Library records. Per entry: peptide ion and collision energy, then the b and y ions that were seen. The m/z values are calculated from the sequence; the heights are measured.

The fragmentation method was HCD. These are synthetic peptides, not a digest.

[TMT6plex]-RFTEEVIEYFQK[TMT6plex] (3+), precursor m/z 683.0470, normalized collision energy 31
252.671[4] [y2^2]
317.697[4] [b3^2]
326.205[8] [y3^2]
376.276[36] [y1]
382.219[5] [b4^2]
407.737[4] [y4^2]
446.740[28] [b5^2]
472.258[1] [y5^2]
496.274[38] [b6^2]
504.334[53] [y2]
552.816[39] [b7^2]
617.337[100] [b8^2]
634.387[2] [b3]
651.403[51] [y3]
698.869[41] [b9^2]
763.430[2] [b4]
772.403[13] [b10^2]
814.466[37] [y4]
836.433[7] [b11^2]
892.473[9] [b5]
943.509[26] [y5]
991.541[17] [b6]
1056.593[8] [y6]
1104.625[8] [b7]
1155.661[2] [y7]
1233.668[17] [b8]
1396.731[5] [b9]
1543.799[1] [b10]

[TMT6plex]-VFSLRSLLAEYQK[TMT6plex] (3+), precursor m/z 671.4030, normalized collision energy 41
329.239[58] [b1]
376.276[100] [y1]
416.766[32] [b5^2]
460.282[13] [b6^2]
476.307[32] [b2]
504.334[54] [y2]
516.824[14] [b7^2]
563.339[46] [b3]
573.366[16] [b8^2]
608.884[14] [b9^2]
667.398[63] [y3]
668.893[3] [y9^2]
673.406[44] [b10^2]
676.423[23] [b4]
725.435[4] [y10^2]
754.937[10] [b11^2]
768.951[6] [y11^2]
796.440[31] [y4]
818.967[13] [b12^2]
832.524[4] [b5]
842.485[22] [y12^2]
867.477[44] [y5]
980.561[20] [y6]
1032.640[2] [b7]
1093.646[6] [y7]
1180.677[9] [y8]
1216.761[3] [b9]
1345.804[8] [b10]
1508.867[4] [b11]

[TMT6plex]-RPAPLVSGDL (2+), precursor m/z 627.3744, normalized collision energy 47
132.102[51] [y1]
247.129[35] [y2]
304.150[3] [y3]
382.753[100] [b5^2]
386.271[60] [b1]
391.182[3] [y4]
432.287[20] [b6^2]
475.803[9] [b7^2]
483.324[5] [b2]
504.314[3] [b8^2]
554.361[12] [b3]
561.827[8] [b9^2]
651.414[9] [b4]
700.388[2] [y7]
764.498[29] [b5]
863.566[3] [b6]
1122.647[2] [b9]

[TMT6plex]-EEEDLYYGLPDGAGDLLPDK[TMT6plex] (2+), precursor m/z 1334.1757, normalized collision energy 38
359.213[12] [b1]
376.276[69] [y1]
488.255[13] [b2]
491.303[4] [y2]
588.355[100] [y3]
617.298[13] [b3]
701.440[17] [y4]
732.325[95] [b4]
814.524[14] [y5]
845.409[46] [b5]
929.551[2] [y6]
986.572[6] [y7]
1008.472[39] [b6]
1057.609[2] [y8]
1114.631[12] [y9]
1171.536[16] [b7]
1228.557[33] [b8]
1326.710[13] [y11]
1341.641[14] [b9]
1496.816[2] [y13]
1553.721[2] [b11]

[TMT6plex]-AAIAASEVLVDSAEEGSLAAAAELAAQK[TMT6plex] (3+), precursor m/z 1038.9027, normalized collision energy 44
301.207[11] [b1]
372.244[24] [b2]
376.276[39] [y1]
485.328[34] [b3]
504.334[21] [y2]
556.366[38] [b4]
575.371[31] [y3]
627.403[39] [b5]
646.409[24] [y4]
714.435[23] [b6]
759.493[13] [y5]
843.477[100] [b7]
888.535[7] [y6]
942.546[74] [b8]
959.572[7] [y7]
1030.609[9] [y8]
1055.630[33] [b9]
1101.646[7] [y9]
1154.698[10] [b10]
1172.684[6] [y10]
1269.725[9] [b11]
1356.757[3] [b12]

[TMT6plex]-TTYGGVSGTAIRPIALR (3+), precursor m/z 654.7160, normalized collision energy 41
175.119[100] [y1]
285.192[2] [y5^2]
288.203[5] [y2]
331.218[22] [b1]
359.240[9] [y3]
363.243[3] [y6^2]
419.785[3] [y7^2]
432.266[25] [b2]
455.303[4] [y8^2]
472.324[5] [y4]
505.827[2] [y9^2]
534.338[7] [y10^2]
569.377[69] [y5]
577.854[2] [y11^2]
595.329[15] [b3]
627.388[1] [y12^2]
652.350[22] [b4]
655.899[4] [y13^2]
684.410[12] [y14^2]
697.385[8] [b12^2]
709.372[83] [b5]
765.941[12] [y15^2]
802.454[7] [b14^2]
808.440[23] [b6]
816.465[14] [y16^2]
837.972[9] [b15^2]
894.514[8] [b16^2]
895.472[11] [b7]
952.494[7] [b8]
1053.541[7] [b9]
1067.668[1] [y10]
1124.578[4] [b10]
1154.700[4] [y11]
1237.663[3] [b11]
1367.812[3] [y14]
1490.816[1] [b13]
1530.875[2] [y15]
1603.901[2] [b14]

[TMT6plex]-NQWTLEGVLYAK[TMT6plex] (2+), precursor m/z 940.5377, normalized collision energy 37
344.213[63] [b1]
376.276[83] [y1]
447.313[65] [y2]
472.272[100] [b2]
610.376[78] [y3]
658.351[50] [b3]
723.460[64] [y4]
759.399[71] [b4]
822.529[11] [y5]
872.483[45] [b5]
879.550[52] [y6]
1001.525[53] [b6]
1008.593[28] [y7]
1058.547[60] [b7]
1121.677[24] [y8]
1157.615[51] [b8]
1222.724[30] [y9]
1270.699[26] [b9]
1408.804[9] [y10]
1433.763[8] [b10]

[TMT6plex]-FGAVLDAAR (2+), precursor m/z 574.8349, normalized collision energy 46
175.119[100] [y1]
246.156[9] [y2]
317.193[99] [y3]
377.239[17] [b1]
432.220[7] [y4]
434.260[27] [b2]
505.297[74] [b3]
545.304[4] [y5]
604.366[51] [b4]
644.373[2] [y6]
715.410[2] [y7]
717.450[7] [b5]
772.431[7] [y8]
832.477[28] [b6]
903.514[2] [b7]

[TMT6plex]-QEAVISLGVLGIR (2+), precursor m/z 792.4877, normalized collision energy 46
175.119[84] [y1]
288.203[7] [y2]
345.224[15] [y3]
358.229[59] [b1]
458.309[12] [y4]
487.271[76] [b2]
558.308[100] [b3]
614.398[9] [y6]
657.377[85] [b4]
727.482[5] [y7]
770.461[31] [b5]
814.515[9] [y8]
857.493[27] [b6]
927.599[10] [y9]
970.577[3] [b7]
1026.667[5] [y10]
1027.599[16] [b8]
1097.704[10] [y11]
1226.747[5] [y12]

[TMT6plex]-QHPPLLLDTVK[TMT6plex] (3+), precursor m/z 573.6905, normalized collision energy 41
248.147[9] [b2^2]
296.674[21] [b3^2]
345.200[4] [b4^2]
358.229[34] [b1]
376.276[29] [y1]
401.742[25] [b5^2]
458.284[5] [b6^2]
475.344[13] [y2]
495.288[100] [b2]
576.392[23] [y3]
592.340[2] [b3]
612.892[1] [y9^2]
691.419[21] [y4]
802.477[3] [b5]
804.503[12] [y5]
915.561[1] [b6]
917.587[5] [y6]
1030.671[1] [y7]